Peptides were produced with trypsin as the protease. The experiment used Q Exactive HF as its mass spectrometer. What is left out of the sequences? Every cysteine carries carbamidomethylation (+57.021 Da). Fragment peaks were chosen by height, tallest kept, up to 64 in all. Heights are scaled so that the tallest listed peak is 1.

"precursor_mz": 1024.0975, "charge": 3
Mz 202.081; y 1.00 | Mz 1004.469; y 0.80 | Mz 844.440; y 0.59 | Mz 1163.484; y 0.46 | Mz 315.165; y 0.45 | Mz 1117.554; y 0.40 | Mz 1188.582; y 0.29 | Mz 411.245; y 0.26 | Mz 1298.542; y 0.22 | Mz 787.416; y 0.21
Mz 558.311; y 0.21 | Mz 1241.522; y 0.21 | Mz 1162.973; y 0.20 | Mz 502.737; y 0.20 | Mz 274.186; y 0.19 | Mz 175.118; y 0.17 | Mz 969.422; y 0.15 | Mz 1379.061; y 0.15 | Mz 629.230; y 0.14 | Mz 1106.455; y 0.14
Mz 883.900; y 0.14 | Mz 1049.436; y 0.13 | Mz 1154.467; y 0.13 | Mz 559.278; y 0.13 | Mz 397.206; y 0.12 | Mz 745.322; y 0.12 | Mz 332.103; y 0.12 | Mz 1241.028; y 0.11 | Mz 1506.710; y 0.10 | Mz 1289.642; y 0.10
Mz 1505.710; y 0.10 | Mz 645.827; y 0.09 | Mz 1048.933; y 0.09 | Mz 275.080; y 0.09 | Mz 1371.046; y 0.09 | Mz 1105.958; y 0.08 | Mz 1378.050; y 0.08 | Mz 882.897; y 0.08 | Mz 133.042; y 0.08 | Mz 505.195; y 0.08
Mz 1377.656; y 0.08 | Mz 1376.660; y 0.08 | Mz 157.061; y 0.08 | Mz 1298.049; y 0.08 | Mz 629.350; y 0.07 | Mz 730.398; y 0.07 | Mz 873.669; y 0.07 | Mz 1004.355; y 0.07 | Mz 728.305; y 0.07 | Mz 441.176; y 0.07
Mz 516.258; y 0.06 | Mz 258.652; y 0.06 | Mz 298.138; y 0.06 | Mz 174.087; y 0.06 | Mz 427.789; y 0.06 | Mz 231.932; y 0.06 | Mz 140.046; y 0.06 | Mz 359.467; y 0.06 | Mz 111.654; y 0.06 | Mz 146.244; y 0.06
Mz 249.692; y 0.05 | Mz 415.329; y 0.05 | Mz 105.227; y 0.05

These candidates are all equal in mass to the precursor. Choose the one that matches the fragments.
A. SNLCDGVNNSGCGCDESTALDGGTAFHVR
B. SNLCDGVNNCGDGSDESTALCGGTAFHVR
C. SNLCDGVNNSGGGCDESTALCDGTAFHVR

B; SNLCDGVNNCGDGSDESTALCGGTAFHVR.

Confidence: confident, 99%
Fragment ions: 133.042 is immonium C(cam) | 174.087 is a2 | 175.118 is y1 | 202.081 is b2 | 274.186 is y2 | 275.080 is int(NC) | 298.138 is b3-NH3 | 315.165 is b3 | 332.103 is int(NCG) | 411.245 is y3 | 502.737 is y9^2+ | 558.311 is y4 | 559.278 is y10^2+ | 629.230 is b6-H2O | 629.350 is y5 | 728.305 is b7-H2O | 730.398 is y6 | 787.416 is y7 | 844.440 is y8 | 882.897 is y17^2+ | 1004.469 is y9 | 1048.933 is y20^2+ | 1049.436 is y20^2+ isotope | 1105.958 is y21^2+ | 1106.455 is y21^2+ isotope | 1117.554 is y10 | 1154.467 is y22-NH3^2+ | 1162.973 is y22^2+ | 1163.484 is y22^2+ isotope | 1188.582 is y11 | 1241.028 is y24^2+ | 1241.522 is y24^2+ isotope | 1289.642 is y12 | 1298.542 is y25^2+ | 1376.660 is y13 | 1377.656 is y13 isotope | 1505.710 is y14 | 1506.710 is y14 isotope